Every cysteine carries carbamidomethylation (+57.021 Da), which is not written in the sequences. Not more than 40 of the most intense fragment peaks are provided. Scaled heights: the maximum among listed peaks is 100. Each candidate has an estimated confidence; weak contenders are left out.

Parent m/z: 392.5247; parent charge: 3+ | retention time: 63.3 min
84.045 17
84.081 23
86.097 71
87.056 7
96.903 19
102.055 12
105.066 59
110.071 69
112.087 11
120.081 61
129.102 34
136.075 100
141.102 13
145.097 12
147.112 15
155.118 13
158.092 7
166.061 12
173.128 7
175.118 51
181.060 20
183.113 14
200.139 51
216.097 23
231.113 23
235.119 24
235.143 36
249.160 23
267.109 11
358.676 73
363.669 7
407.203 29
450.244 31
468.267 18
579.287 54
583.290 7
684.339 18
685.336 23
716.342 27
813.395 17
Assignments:
175.118,y(1)
450.244,y(3)
579.287,y(4)
716.342,y(5)
358.676,y(5)++
813.395,y(6)
407.203,y(6)++
216.097,b(2)
158.092,y(1)-NH3
84.045,imm E-H2O
102.055,imm E
110.071,imm H
112.087,imm R-NH3
120.081,imm F
ID: SQFPHEFQR
Reliability: confident
Modifications: none; Chemical formula: C53H74N16O15; Theoretical neutral mass: 1174.5520 Da; Mass error: +0.3 ppm; Intensity explained: 42%; Cleavages seen: 6 of 8; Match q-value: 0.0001; Stretches of unproven order: S1-Q2, F7-Q8

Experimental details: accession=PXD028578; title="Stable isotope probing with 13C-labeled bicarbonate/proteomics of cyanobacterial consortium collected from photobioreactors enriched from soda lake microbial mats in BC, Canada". Conditions of this sample: organism: cyanobacterial consortium (Candidatus Phormidium alkaliphilum with heterotrophic bacteria); material: cell pellet; treatment: 13C-bicarbonate (2% 13C); setting: stirred photobioreactor, 16:8 h light:dark. Proteins were proteolysed with trypsin. The mass spectrometer used was Q Exactive, with HCD as the fragmentation method.